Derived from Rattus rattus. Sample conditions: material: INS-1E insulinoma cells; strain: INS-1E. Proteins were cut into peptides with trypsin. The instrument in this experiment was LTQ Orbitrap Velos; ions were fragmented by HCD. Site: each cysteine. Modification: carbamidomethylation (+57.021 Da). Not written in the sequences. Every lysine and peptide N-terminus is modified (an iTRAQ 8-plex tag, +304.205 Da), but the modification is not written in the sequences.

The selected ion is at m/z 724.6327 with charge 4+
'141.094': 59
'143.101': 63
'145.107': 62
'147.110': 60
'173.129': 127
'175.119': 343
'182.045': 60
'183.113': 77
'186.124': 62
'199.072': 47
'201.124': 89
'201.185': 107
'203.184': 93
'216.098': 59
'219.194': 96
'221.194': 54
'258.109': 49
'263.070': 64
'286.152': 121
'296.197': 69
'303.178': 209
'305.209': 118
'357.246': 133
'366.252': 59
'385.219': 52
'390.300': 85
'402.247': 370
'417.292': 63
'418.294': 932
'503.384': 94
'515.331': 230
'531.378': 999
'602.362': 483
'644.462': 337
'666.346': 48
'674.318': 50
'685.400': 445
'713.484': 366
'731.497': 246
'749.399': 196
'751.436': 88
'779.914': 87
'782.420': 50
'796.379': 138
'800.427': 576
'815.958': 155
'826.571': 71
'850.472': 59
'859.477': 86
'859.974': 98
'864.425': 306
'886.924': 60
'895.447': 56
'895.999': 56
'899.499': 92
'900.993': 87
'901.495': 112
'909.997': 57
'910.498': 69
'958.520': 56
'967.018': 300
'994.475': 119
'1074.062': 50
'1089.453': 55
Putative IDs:
1. LLISLSQGNRDESTNVDM[+15.9949]SLVQR | 0.99
Mods: oxidation on M18; Calculated monoisotopic mass: 2894.5074 Da; Precursor error: -2.0 ppm; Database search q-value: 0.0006; Measured neutral mass: 2894.502 Da; Order not fixed by the main ion series: L5-D11
What each peak is: internal IS-CO 173.13, y1+ 175.12, internal IS-H2O 183.11, internal IS 201.12, internal SQ 216.10, internal DM[+15.9949] 263.07, y2-NH3+ 286.15, y2+ 303.18, whole tag 305.21, y3-NH3+ 385.22, a1+ 390.30, y3+ 402.25, b1+ 418.29, a2+ 503.38, y4+ 515.33, b2+ 531.38, y5+ 602.36, b3+ 644.46, y6-CH4SO+ 685.40, b4-H2O+ 713.48, b4+ 731.50, y6+ 749.40, b11++ 751.44, y7-CH4SO+ 800.43, b12++ 815.96, b5-H2O+ 826.57, b13-H2O++ 850.47, b13++ 859.48, b13++ 13C 859.97, y7+ 864.43, y8-CH4SO+ 899.50, b14-H2O++ 900.99, b14-H2O++ 13C 901.50, b14++ 910.00, b14++ 13C 910.50, b15++ 967.02, b17++ 1074.06